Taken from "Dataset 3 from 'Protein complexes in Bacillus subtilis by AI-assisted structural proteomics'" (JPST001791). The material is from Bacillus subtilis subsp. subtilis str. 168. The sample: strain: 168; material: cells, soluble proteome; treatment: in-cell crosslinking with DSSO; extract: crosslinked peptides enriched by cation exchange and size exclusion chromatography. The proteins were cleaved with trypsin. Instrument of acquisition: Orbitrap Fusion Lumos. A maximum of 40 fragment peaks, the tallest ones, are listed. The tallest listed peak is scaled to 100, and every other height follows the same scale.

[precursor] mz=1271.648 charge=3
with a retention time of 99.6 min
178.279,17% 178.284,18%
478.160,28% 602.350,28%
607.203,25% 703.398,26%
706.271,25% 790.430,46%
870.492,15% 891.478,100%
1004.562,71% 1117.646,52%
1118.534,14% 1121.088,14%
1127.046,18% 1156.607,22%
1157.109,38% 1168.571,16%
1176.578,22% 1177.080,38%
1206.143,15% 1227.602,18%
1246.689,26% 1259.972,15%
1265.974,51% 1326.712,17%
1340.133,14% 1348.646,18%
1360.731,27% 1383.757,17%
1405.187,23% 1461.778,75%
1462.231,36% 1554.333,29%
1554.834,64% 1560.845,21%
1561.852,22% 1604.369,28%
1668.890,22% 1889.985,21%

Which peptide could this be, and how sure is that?
DSQM[Oxidation]EVNDLLQLVAHTISNQVTNEIITSTGGDLLK [99%]

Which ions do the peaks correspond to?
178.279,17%[?] 178.284,18%[?]
478.160,28%[b4] 602.350,28%[y6]
607.203,25%[b5] 703.398,26%[y7]
706.271,25%[b6] 790.430,46%[y8]
870.492,15%[?] 891.478,100%[y9]
1004.562,71%[y10] 1117.646,52%[y11]
1118.534,14%[b20-17^2+] 1121.088,14%[y21^2+]
1127.046,18%[b20^2+] 1156.607,22%[y22^2+]
1157.109,38%[y22^2+ 13C] 1168.571,16%[?]
1176.578,22%[b21^2+] 1177.080,38%[b21^2+ 13C]
1206.143,15%[y23^2+] 1227.602,18%[?]
1246.689,26%[y12] 1259.972,15%[?]
1265.974,51%[precursor-17^3+] 1326.712,17%[y25^2+]
1340.133,14%[b24-17^2+] 1348.646,18%[b24^2+]
1360.731,27%[y13] 1383.757,17%[?]
1405.187,23%[b25^2+] 1461.778,75%[y14]
1462.231,36%[?] 1554.333,29%[y29^2+]
1554.834,64%[y29^2+ 13C] 1560.845,21%[y15]
1561.852,22%[y15 13C] 1604.369,28%[?]
1668.890,22%[?] 1889.985,21%[y18]

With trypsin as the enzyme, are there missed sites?
No.